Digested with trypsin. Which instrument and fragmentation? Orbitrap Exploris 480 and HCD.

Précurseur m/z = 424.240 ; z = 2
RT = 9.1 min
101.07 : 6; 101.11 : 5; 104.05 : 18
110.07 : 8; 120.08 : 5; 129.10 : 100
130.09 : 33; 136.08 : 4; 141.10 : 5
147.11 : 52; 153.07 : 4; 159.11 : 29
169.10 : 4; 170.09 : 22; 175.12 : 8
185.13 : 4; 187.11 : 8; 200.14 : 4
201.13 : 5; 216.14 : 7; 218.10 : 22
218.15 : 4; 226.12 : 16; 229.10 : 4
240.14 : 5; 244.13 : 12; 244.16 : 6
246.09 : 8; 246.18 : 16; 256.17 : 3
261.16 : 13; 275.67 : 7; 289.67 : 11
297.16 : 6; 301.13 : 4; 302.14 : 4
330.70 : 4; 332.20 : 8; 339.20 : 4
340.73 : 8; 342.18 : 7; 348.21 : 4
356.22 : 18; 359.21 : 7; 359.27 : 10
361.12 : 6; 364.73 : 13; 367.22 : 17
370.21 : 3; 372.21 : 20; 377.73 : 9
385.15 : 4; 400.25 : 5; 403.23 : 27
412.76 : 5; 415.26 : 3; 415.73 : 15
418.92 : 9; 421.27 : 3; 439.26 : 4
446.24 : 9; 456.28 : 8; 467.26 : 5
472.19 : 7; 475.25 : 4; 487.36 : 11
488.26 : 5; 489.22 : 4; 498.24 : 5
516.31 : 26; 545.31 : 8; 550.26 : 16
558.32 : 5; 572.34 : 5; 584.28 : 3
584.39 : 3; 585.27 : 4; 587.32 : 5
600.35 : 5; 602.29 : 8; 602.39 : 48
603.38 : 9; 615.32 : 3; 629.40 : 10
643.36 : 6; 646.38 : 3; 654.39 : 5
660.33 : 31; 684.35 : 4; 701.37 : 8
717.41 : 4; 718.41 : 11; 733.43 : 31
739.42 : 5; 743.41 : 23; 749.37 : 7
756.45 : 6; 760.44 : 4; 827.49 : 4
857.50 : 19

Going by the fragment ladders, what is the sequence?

For precursor m/z 424.240 and charge 2+: neutral mass 846.465 Da.

The y-ion series, read from the C-terminus, with a start of 19.018 (water plus a proton):
y1 147.11: +128.09 = K
y2 246.18: +99.07 = V
y3 359.27: +113.09 = L/I
y4 487.36: +128.09 = K
y5 602.39: +115.03 = D
y6 733.43: +131.04 = M
From the final y ion to the whole peptide (MH+): 114.04 = N

b series, read from the N-terminus, beginning at a proton (1.007):
b2 246.09: +245.08 = perhaps M + N (order unknown)
b3 361.12: +115.03 = D
b4 489.22: +128.10 = K
b5 602.29: +113.07 = L/I
b6 701.37: +99.08 = V
Spacing between the final b ion and MH+ minus water: 128.09 = K

The peptide in the match is NMDKIVK, at 846.463 Da by calculation. The mass differences alone cannot distinguish L from I.

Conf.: 99%
Fragment annotation: 147.11 [y1] | 246.18 [y2] | 359.27 [y3] | 487.36 [y4] | 602.39 [y5] | 733.43 [y6] | 367.22 [y6++] | 246.09 [b2] | 361.12 [b3] | 489.22 [b4] | 602.29 [b5] | 701.37 [b6] | 129.10 [y1-H2O] | 130.09 [y1-NH3] | 584.39 [y5-H2O] | 472.19 [b4-NH3] | 584.28 [b5-H2O] | 585.27 [b5-NH3] | 684.35 [b6-NH3] | 342.18 [b6-H2O++] | 218.10 [a2] | 415.73 [prec-NH3++] | 456.28 [internal DKIV] | 488.26 [internal MDKI] | 101.11 [immonium K] | 104.05 [immonium M]
Probable co-eluting peptide: KASKPMIIAANK/3 at m/z 424.59, with 200.14 [b2] | 261.16 [y2] | 403.23 [y4] | 516.31 [y5] | 629.40 [y6] | 643.36 [b6] | 756.45 [b7] | 857.50 [y8]